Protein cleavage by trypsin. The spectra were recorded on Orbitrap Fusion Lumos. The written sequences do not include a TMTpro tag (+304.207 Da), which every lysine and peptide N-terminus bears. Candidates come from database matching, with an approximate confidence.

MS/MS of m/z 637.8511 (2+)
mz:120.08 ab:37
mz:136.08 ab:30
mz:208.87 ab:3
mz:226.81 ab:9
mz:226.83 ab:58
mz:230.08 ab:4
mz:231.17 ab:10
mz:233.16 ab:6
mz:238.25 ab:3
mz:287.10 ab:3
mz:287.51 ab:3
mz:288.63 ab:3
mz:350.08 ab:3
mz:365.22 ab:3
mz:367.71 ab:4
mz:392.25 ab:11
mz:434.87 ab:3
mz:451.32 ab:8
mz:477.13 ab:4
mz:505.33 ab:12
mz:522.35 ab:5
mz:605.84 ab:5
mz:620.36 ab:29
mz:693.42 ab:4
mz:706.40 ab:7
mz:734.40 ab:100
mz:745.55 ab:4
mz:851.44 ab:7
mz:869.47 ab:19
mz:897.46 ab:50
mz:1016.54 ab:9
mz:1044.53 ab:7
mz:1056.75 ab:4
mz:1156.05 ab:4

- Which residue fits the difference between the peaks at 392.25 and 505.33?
  A gap of 113.08 fits leucine or isoleucine (L/I), residue mass 113.08.

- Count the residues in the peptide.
  8 residues.

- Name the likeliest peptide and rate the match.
  SIDNYFLV (0.99)

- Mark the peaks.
  * 120.08 = imm(F)
* 136.08 = imm(Y)
* 230.08 = int(DN)
* 231.17 = y2
* 392.25 = b1
* 505.33 = b2
* 620.36 = b3
* 706.40 = a4
* 734.40 = b4
* 869.47 = a5
* 897.46 = b5
* 1016.54 = a6
* 1044.53 = b6

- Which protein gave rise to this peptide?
  DNA 3'-5' helicase (Bd3139, Q6MIL6), residues 1000 to 1007.

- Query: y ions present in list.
  y2.